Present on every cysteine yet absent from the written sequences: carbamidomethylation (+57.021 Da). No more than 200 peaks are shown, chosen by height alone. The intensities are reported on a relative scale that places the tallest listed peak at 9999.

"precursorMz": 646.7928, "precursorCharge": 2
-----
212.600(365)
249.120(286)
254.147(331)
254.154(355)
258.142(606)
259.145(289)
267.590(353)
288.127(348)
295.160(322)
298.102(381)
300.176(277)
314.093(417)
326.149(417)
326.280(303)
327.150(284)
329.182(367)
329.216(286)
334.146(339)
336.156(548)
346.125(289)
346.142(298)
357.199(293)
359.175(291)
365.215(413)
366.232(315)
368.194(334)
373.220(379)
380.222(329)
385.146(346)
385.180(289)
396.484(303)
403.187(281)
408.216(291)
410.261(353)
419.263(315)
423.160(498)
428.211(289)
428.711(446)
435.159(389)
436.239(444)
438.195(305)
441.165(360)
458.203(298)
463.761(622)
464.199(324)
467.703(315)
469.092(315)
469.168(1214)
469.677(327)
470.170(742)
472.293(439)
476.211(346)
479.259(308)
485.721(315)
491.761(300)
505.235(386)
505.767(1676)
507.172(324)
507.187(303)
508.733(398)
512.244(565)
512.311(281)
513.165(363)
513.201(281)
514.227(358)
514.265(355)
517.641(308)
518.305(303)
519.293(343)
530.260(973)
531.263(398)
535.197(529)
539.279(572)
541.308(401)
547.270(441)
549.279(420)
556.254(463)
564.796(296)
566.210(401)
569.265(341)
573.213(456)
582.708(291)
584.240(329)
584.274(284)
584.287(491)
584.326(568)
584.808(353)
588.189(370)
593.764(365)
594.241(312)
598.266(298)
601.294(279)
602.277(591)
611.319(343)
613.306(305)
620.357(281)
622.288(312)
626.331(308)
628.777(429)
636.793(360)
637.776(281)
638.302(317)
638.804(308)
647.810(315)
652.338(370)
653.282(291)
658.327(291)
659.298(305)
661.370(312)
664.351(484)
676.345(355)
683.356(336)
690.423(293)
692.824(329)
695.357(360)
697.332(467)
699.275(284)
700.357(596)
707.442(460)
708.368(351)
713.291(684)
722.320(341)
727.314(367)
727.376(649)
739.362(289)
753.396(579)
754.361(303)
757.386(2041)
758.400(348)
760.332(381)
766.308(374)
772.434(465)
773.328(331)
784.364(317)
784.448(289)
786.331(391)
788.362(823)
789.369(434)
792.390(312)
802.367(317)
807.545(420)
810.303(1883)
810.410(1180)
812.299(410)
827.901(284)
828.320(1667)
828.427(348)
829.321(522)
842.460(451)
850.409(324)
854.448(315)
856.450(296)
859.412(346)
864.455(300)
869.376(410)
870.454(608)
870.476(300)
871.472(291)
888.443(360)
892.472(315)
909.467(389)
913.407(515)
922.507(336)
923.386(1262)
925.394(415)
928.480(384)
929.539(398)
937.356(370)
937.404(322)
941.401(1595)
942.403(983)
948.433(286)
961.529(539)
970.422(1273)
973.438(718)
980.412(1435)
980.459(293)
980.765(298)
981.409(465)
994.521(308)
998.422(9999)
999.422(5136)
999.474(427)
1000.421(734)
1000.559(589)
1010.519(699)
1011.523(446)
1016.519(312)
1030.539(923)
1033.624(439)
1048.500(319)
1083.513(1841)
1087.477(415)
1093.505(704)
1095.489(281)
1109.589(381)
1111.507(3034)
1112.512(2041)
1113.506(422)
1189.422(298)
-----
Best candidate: EDSHPFDLGLY, confident, 99%
Modifications: none; Precursor error: -0.8 ppm; Matched intensity: 36%; Bonds covered: 6 of 10; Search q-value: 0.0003; Protein: Replication protein A 14 kDa subunit (RPA3, P35244); Neutral mass: 1291.571 Da; Residues the ladder does not order: E1-H4, P5-F6
Annotation: 469.17: b4+, 470.17: b4+ 13C, 530.26: int(PFDLG), 531.26: int(PFDLG) 13C, 556.25: b10++, 713.29: b6+, 810.30: b7-H2O+, 828.32: b7+, 829.32: b7+ 13C, 913.41: a8+, 923.39: b8-H2O+, 941.40: b8+, 942.40: b8+ 13C, 970.42: a9+, 980.41: b9-H2O+, 981.41: b9-H2O+ 13C, 998.42: b9+, 999.42: b9+ 13C, 1000.42: b9+ 13C2, 1083.51: a10+, 1093.51: b10-H2O+, 1111.51: b10+, 1112.51: b10+ 13C, 1113.51: b10+ 13C2

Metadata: Sample organism: Homo sapiens. Experimental condition: strain: FreeStyle 293-F; material: cells; treatment: vehicle (DMSO); time: 10 min. Digestion: trypsin.